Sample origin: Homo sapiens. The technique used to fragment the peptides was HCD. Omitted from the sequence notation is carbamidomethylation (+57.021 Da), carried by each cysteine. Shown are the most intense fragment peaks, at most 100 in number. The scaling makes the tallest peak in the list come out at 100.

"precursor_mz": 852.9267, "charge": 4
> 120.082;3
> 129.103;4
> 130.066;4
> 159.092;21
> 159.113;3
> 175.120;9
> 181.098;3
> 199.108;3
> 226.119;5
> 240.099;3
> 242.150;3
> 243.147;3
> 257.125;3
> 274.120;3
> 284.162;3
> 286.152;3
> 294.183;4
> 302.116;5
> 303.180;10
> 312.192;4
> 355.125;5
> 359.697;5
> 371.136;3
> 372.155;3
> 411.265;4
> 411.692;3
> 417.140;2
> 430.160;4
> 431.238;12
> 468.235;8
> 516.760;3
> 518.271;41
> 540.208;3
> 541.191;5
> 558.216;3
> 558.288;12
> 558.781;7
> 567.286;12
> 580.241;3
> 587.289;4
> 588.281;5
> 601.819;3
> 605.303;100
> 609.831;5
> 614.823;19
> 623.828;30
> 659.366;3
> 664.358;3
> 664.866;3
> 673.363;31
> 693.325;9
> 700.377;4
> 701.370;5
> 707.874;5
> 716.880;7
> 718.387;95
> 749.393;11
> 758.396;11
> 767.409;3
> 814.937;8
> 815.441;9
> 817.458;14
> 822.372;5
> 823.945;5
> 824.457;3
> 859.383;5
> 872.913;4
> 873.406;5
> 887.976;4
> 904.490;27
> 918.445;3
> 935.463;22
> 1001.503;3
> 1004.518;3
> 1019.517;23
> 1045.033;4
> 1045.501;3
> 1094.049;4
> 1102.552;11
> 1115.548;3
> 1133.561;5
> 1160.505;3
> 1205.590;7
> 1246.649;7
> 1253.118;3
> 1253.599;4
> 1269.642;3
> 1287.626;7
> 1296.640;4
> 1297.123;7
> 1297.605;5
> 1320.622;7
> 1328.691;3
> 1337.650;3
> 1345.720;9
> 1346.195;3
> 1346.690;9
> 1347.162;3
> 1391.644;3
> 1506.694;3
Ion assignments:
159.092: imm W
175.120: y1
181.098: internal PT-H2O
199.108: internal PT
226.119: b2-NH3
242.150: internal IQ
243.147: b2
257.125: internal QQ
274.120: internal DW-CO
286.152: y2-NH3
294.183: internal LPT-H2O
302.116: internal DW
303.180: y2
312.192: internal LPT
359.697: y6 2+
372.155: internal QQD
411.265: internal PTLV
411.692: b7 2+
417.140: internal DWD
430.160: internal QDAD
431.238: y3
468.235: b8 2+
516.760: b9 2+
518.271: y4
567.286: b10 2+
580.241: internal PHSEE
587.289: y5-H2O
588.281: y5-NH3
605.303: y5
614.823: b11-H2O 2+
623.828: b11 2+
664.358: b12-H2O 2+
673.363: b12 2+
693.325: internal PHSEEL
700.377: y6-H2O
707.874: b13-H2O 2+
716.880: b13 2+
718.387: y6
758.396: b14-H2O 2+
767.409: b14 2+
814.937: b15-H2O 2+
815.441: b15-H2O 2+ M+1
817.458: y7
822.372: b7
823.945: b15 2+
887.976: b16 2+
904.490: y8
918.445: b8-NH3
935.463: b8
1001.503: y9-H2O
1019.517: y9
1045.033: b19 2+
1102.552: b20 2+
1115.548: b10-H2O
1133.561: b10
1205.590: y10
1246.649: b11
1287.626: b23-H2O 2+
1320.622: y11
1328.691: b12-NH3
1337.650: b24-NH3 2+
1345.720: b12
1506.694: y13
Putative IDs:
1. NKPHSEELPTLVSTIQQDADWDSVLSSQQR - high, 98%
Modifications: none; Cleavages seen: 23 of 29; Organism: Homo sapiens